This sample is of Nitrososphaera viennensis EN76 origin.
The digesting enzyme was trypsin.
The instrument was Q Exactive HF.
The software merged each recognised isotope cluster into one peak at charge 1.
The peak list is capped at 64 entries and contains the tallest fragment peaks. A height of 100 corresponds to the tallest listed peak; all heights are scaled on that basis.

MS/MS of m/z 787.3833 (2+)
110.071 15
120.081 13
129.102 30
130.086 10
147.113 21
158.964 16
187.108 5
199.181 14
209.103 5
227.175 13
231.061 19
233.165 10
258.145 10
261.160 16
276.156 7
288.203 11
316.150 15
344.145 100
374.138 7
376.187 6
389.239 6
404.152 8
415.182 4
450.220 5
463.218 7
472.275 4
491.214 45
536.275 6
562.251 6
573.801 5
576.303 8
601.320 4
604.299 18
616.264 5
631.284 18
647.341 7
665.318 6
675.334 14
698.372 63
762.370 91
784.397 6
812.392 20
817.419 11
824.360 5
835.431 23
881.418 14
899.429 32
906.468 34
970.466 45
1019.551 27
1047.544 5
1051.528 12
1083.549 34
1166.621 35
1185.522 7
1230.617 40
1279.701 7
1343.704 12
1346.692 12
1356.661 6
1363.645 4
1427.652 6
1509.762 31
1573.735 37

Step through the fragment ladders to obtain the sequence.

The precursor, m/z 787.3833 with charge state 2+, has neutral mass 1572.752 Da.

The y series is read from the C-terminus and starts from water plus a proton (19.018):
y1 147.113: +128.095 = K
y2 276.156: +129.043 = E
y3 389.239: +113.083 = L/I
y4 536.275: +147.036 = M(+15.99)
y5 665.318: +129.043 = E
y6 762.370: +97.052 = P
y7 899.429: +137.059 = H
y8 970.466: +71.037 = A
y9 1083.549: +113.083 = L/I
y10 1230.617: +147.068 = F
y11 1343.704: +113.087 = L/I
End of the y ladder to MH+: 230.06 = possibly D + D

b series from the N-terminal end, starting value H+ (1.007):
b2 231.061: +230.054 = possibly D + D
b3 344.145: +113.084 = L/I
b4 491.214: +147.069 = F
b5 604.299: +113.085 = L/I
b6 675.334: +71.035 = A
b7 812.392: +137.058 = H
b? 1185.522: +373.130 = a stretch that the mass alone does not identify
b? 1427.652: +242.130 = a gap consistent with E + L/I, or K + N
Step from the last b ion to MH+ less water: 128.10 = K

These singly charged ions give only part of the sequence: [230.054]LFLAHPEM[+15.9949]LEK. L is written for L/I.

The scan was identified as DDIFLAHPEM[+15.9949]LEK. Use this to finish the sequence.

230.054 Da is DD, whose residues add up to 230.054.
The whole peptide comes to 1572.749 Da, against 1572.752 measured.

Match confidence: 0.99
Fragment ions: y1 (147.113), y2 (276.156), y3 (389.239), y4 (536.275), y5 (665.318), y6 (762.370), y7 (899.429), y7 2+ (450.220), y8 (970.466), y9 (1083.549), y10 (1230.617), y11 (1343.704), b2 (231.061), b3 (344.145), b4 (491.214), b5 (604.299), b6 (675.334), b7 (812.392), b10 (1185.522), b12 (1427.652), y1-H2O (129.102), y1-NH3 (130.086), y2-H2O (258.145), y4-CH4SO (472.275), y5-CH4SO (601.320), y6-CH4SO (698.372), y7-CH4SO (835.431), y7-H2O (881.418), y8-CH4SO (906.468), y9-CH4SO (1019.551), y10-CH4SO (1166.621), y11-CH4SO (1279.701), b12-CH4SO (1363.645), a3 (316.150), a4 (463.218), a5 (576.303), a6 (647.341), a7 (784.397), internal AH (209.103), internal IF-CO (233.165), internal IF (261.160), internal PEM[+15.9949] (374.138), internal DIF (376.187), internal PEM[+15.9949]LE (616.264), imm. H (110.071), imm. F (120.081)